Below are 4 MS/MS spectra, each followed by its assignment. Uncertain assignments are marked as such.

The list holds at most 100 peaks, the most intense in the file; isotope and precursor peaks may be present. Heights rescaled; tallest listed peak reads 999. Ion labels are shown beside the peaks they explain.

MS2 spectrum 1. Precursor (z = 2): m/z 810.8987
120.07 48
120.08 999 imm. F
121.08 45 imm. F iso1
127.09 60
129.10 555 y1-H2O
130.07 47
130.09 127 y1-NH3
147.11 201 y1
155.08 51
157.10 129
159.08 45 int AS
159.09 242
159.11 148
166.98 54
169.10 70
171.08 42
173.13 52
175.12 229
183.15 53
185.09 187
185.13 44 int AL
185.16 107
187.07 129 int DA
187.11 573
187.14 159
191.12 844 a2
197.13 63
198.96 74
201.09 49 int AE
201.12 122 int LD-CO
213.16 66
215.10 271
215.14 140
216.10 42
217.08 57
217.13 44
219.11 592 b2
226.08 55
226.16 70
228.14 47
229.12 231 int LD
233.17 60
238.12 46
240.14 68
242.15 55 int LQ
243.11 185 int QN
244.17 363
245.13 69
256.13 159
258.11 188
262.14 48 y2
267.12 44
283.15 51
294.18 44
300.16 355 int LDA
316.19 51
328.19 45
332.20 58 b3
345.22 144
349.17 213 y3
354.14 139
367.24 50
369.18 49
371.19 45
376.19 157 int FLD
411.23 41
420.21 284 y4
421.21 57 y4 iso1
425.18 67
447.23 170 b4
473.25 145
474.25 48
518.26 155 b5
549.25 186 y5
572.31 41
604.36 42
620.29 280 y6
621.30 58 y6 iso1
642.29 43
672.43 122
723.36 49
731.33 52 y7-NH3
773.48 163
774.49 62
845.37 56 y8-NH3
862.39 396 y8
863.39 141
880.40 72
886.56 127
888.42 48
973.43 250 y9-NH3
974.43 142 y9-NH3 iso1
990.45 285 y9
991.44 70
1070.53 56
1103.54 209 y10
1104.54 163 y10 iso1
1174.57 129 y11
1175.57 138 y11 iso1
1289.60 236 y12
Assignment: AFLDALQNQAEASS(+27.99)K - highly likely, 85%
Precursor neutral mass: 1619.783 Da

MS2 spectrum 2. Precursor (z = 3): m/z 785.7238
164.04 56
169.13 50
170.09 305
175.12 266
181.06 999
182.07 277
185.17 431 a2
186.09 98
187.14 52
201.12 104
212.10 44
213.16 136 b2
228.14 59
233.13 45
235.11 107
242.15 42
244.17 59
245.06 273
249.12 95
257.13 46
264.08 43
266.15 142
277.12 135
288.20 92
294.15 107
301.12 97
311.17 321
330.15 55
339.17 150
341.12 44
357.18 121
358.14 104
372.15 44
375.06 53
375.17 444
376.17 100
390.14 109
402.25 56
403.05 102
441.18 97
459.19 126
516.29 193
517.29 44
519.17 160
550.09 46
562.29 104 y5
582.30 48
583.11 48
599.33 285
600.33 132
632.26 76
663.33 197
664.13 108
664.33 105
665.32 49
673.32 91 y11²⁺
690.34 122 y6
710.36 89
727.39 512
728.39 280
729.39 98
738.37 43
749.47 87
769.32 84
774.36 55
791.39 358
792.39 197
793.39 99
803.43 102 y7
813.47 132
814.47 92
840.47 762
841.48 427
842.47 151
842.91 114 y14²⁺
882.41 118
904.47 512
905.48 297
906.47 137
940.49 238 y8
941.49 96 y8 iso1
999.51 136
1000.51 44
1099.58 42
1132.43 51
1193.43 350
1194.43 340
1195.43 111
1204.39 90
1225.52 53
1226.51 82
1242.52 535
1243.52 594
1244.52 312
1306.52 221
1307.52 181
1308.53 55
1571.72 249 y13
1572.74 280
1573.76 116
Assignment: LVSDGQALPEM(+31.99)EIHLQTNAEK - about even, 40%
Precursor neutral mass: 2354.150 Da

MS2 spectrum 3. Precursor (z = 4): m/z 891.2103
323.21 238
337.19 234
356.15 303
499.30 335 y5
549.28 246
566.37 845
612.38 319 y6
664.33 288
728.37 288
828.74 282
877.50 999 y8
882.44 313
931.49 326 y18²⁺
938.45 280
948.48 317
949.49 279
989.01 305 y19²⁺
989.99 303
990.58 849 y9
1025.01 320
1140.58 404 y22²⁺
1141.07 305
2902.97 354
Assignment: QLSPTEAFPVLVGDMDN(+0.98)SGSLNAQVIHQLGPGLR - less likely, 25% or QLSPTEAFPVLVGDMDNSGSLN(+0.98)AQVIHQLGPGLR - less likely, 20%
Positional isomers that this scan does not fully resolve.
Precursor neutral mass: 3560.812 Da

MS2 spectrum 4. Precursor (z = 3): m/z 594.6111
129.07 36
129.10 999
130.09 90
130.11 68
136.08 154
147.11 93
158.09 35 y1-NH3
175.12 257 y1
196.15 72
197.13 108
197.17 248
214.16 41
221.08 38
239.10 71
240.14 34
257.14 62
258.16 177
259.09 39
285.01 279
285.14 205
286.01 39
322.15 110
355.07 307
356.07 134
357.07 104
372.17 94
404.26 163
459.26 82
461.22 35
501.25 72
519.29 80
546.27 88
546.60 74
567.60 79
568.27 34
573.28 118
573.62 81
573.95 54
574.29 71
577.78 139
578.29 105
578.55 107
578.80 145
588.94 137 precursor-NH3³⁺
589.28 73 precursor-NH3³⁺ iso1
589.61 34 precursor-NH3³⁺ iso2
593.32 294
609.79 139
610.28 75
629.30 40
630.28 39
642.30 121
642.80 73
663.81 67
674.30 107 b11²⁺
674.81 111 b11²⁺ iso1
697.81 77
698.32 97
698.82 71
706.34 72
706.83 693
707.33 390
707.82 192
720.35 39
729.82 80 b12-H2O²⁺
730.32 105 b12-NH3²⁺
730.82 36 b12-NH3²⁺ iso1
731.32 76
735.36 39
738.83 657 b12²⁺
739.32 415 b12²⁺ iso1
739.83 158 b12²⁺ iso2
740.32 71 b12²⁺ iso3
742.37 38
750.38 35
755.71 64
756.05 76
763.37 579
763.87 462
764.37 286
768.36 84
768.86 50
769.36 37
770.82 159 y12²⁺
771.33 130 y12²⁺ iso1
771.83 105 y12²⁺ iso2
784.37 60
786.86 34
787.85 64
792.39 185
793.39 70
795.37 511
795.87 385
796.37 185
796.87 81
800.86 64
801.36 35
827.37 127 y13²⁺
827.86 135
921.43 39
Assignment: KIEEVRDAM(+31.99)ENEMR - about even, 40%
Precursor neutral mass: 1780.811 Da

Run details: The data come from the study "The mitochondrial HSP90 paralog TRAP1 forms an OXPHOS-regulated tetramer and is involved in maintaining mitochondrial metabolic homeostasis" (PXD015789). Source organism: Homo sapiens. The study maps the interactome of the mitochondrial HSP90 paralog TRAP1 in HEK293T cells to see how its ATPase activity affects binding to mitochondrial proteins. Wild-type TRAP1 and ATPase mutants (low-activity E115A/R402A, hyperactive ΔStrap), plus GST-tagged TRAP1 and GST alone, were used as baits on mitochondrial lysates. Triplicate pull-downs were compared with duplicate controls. Sample conditions: strain: HEK293T; material: mitochondrial lysate pull-down; treatment: bait: TRAP1 E115A/R402A (low ATPase). The protease here was trypsin. Tandem mass spectra were obtained on Q Exactive by means of HCD fragmentation.